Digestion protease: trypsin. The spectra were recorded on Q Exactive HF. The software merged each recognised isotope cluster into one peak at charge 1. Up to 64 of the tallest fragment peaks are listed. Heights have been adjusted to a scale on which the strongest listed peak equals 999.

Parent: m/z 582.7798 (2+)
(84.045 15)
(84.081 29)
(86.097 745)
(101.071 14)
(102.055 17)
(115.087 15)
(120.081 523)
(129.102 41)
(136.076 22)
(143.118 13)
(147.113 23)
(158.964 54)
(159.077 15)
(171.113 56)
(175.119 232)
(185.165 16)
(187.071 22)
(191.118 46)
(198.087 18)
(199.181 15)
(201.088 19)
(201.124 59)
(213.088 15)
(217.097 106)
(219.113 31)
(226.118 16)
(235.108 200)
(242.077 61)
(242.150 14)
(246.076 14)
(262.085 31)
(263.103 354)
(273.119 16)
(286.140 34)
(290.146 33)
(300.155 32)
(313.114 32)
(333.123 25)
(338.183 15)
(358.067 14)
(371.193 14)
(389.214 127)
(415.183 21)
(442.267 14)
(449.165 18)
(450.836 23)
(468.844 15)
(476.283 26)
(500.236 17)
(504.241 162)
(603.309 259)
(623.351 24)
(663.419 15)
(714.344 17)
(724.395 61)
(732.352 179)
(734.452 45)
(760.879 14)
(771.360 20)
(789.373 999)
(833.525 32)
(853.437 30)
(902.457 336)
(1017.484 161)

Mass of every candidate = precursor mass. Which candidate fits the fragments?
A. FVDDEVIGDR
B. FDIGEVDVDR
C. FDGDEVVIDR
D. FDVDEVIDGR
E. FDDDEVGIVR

Best fit: B
b and y ion matches: 3 for A, 10 for B, 5 for C, 4 for D and 4 for E.

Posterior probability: 0.99
Annotated peaks: 84.045: imm(E-H2O); 86.097: imm(L/I); 102.055: imm(E); 120.081: imm(F); 143.118: internal-IG-CO; 159.077: internal-GE-CO; 171.113: internal-IG; 175.119: y1; 187.071: internal-GE; 235.108: a2; 263.103: b2; 273.119: y2-NH3; 286.140: internal-DIG; 290.146: y2; 300.155: internal-IGE; 389.214: y3; 415.183: internal-DIGE; 500.236: y9-H2O++; 504.241: y4; 603.309: y5; 714.344: y6-H2O; 732.352: y6; 771.360: y7-H2O; 789.373: y7; 902.457: y8; 1017.484: y9